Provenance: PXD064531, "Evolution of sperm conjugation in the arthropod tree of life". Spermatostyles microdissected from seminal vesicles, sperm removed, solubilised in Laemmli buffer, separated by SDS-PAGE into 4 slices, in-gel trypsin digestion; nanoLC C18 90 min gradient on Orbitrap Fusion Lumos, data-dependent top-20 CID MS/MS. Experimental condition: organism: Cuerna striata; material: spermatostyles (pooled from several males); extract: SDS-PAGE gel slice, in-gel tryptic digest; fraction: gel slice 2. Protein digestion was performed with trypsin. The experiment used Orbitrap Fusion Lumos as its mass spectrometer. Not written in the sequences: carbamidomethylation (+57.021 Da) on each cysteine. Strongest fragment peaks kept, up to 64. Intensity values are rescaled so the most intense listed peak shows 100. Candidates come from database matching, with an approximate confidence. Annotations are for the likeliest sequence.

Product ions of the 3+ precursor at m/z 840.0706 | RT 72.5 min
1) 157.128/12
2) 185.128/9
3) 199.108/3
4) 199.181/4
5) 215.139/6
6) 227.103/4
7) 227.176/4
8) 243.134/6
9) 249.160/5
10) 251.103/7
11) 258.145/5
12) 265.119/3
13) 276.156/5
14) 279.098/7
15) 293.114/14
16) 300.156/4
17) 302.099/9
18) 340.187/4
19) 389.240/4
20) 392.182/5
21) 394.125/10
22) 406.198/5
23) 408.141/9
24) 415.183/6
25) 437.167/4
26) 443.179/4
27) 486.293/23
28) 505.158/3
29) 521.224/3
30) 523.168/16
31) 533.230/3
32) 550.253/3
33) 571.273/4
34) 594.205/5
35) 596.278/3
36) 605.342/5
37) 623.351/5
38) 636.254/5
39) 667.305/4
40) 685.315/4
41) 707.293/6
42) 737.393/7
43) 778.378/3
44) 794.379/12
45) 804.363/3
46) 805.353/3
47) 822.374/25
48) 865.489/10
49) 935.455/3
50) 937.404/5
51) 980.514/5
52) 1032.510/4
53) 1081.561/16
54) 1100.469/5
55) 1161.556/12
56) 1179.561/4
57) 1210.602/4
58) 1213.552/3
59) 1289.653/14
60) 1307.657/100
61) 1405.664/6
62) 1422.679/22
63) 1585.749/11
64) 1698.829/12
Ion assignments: 185.13 [b(2)]; 199.11 [internal-PE-CO]; 199.18 [internal-IL-CO]; 215.14 [internal-EI-CO]; 227.10 [internal-PE]; 227.18 [internal-IL]; 243.13 [internal-EI]; 251.10 [internal-DY-CO]; 258.15 [y(2)-H2O]; 265.12 [internal-YE-CO]; 276.16 [y(2)]; 279.10 [internal-DY]; 293.11 [internal-YE]; 300.16 [b(3)]; 302.10 [internal-ADD]; 340.19 [internal-PLE]; 389.24 [y(3)]; 392.18 [internal-LYD]; 394.13 [internal-DDY]; 406.20 [internal-YEI]; 408.14 [internal-DYE]; 415.18 [b(4)]; 443.18 [internal-DPET]; 486.29 [y(4)]; 521.22 [internal-DYEI]; 523.17 [internal-DDYE]; 571.27 [internal-PETDK]; 605.34 [y(5)-H2O]; 623.35 [y(5)]; 685.32 [internal-PETDKN]; 707.29 [b(6)]; 737.39 [y(6)]; 865.49 [y(7)]; 980.51 [y(8)]; 1081.56 [y(9)]; 1210.60 [y(10)]; 1289.65 [y(11)-H2O]; 1307.66 [y(11)]; 1405.66 [y(12)-NH3]; 1422.68 [y(12)]; 1585.75 [y(13)]; 1698.83 [y(14)]
Proposed peptide: LADDYEILYDPETDKNHPLEK
Assignment confidence: 0.99
Mods: none
Chemical formula: C112H168N26O40
Theoretical neutral mass: 2517.1911 Da
Bond coverage: 17 of 20
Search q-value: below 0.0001
Measured neutral mass: 2517.190 Da